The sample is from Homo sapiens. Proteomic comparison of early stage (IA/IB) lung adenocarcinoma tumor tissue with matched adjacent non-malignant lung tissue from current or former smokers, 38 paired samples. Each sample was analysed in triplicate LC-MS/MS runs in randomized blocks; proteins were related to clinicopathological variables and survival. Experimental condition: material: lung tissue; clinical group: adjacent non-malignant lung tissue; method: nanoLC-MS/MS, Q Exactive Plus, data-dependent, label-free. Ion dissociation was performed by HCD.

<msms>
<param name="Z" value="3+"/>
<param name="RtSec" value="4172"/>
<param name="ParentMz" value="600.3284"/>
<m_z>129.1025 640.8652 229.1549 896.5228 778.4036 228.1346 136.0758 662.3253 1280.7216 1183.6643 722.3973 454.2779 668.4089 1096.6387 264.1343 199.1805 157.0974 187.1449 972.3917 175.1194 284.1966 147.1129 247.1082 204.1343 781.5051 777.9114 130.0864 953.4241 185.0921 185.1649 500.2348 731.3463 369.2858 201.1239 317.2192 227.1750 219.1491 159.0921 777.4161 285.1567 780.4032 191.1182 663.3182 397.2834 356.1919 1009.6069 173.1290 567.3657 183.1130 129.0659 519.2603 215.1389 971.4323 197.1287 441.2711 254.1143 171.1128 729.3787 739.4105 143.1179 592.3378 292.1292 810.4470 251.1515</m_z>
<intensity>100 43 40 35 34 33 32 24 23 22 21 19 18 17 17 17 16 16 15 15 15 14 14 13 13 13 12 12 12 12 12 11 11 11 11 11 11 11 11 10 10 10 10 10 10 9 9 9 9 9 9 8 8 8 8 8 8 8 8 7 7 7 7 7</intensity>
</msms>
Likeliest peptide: AGVQYPSSIN(deam)LTLHLGK [99%]
Modified residues: deamidation on N10
Elemental formula: C81H131N21O25
Monoisotopic mass: 1797.9625 Da
Neutral mass: 1797.963 Da
Order not shown by the fragments: A1-G2, N10-L11
Peak labels: y1 = 147.1129, y2 = 204.1343, y3 = 317.2192, y4 = 454.2779, y5 = 567.3657, y6 = 668.4089, y8 = 896.5228, y9 = 1009.6069, y10 = 1096.6387, y11 = 1183.6643, y11 2+ = 592.3378, y12 = 1280.7216, y12 2+ = 640.8652, y13 2+ = 722.3973, b2 = 129.0659, b3 = 228.1346, b4 = 356.1919, b5 = 519.2603, y1-H2O = 129.1025, y1-NH3 = 130.0864, y14-H2O 2+ = 777.4161, y14-NH3 2+ = 777.9114, internal-LG-CO = 143.1179, internal-GV = 157.0974, internal-LG = 171.1128, internal-SI-CO = 173.1290, internal-SI-H2O = 183.1130, internal-PS = 185.0921, internal-LT-CO = 187.1449, internal-LT-H2O = 197.1287, internal-SI = 201.1239, internal-LT = 215.1389, internal-LH = 251.1515, internal-QY-CO = 264.1343, internal-GVQ = 285.1567, internal-QY = 292.1292, internal-PSSIN(deam) = 500.2348, immonium Y = 136.0758